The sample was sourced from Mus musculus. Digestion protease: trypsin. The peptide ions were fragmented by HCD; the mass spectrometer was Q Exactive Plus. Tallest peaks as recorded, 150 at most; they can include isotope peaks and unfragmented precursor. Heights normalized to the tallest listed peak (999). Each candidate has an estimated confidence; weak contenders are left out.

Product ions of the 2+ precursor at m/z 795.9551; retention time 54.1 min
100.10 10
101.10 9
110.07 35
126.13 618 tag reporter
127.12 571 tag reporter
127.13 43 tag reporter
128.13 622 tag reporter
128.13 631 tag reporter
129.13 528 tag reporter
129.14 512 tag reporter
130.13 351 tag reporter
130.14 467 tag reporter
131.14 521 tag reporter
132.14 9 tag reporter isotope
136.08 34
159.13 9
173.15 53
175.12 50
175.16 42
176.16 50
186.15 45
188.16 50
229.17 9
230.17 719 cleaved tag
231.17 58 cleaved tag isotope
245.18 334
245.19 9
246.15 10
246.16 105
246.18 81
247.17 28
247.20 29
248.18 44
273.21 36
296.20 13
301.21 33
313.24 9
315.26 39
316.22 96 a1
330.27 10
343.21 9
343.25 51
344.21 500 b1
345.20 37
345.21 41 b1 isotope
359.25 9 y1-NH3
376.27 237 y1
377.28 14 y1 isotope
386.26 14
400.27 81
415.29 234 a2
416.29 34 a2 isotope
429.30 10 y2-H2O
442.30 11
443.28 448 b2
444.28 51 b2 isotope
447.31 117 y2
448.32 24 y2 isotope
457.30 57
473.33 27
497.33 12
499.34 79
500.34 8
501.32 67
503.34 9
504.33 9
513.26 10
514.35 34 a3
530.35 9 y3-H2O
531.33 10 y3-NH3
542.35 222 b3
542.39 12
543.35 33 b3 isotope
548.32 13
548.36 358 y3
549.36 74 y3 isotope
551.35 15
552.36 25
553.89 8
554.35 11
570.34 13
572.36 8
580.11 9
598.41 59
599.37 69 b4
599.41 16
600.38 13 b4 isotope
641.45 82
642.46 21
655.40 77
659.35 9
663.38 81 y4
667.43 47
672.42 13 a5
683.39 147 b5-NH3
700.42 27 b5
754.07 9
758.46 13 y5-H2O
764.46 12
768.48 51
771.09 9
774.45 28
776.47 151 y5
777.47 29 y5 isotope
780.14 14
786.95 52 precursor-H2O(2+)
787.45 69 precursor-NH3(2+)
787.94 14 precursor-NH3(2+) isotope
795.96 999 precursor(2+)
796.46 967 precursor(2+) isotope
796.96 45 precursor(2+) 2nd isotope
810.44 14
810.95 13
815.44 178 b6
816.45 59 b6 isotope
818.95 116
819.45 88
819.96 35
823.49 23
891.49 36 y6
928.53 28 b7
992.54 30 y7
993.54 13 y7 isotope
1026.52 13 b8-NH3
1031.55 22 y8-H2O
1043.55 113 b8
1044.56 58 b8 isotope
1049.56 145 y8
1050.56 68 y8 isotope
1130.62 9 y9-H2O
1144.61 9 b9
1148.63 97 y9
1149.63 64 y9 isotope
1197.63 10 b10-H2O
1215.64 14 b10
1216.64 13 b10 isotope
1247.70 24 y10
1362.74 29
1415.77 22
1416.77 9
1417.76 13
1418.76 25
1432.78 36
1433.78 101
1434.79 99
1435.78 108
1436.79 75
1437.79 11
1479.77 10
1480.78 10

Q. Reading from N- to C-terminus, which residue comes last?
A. K, that is, lysine.

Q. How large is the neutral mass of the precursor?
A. Take the m/z, subtract 1.00728, multiply what remains by 2, and you get 1589.896 Da.

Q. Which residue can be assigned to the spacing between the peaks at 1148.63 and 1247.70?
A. It works out to 99.07, which fits valine (V) (residue mass 99.07).

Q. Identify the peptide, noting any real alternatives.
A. (+229.16)-NVVGTDLDTAK(+229.16)
Estimated confidence: 0.99

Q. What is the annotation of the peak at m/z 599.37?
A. That peak, m/z 599.37, is b4: the first 4 residues (NVVG), charge 1+.

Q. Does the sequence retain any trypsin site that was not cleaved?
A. No, none.

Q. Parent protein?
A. Lysine-specific demethylase 3A (Kdm3a, Q6PCM1), residues 609 to 619.

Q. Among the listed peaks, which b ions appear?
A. b1, b2, b3, b4, b5, b6, b7, b8, b9 and b10.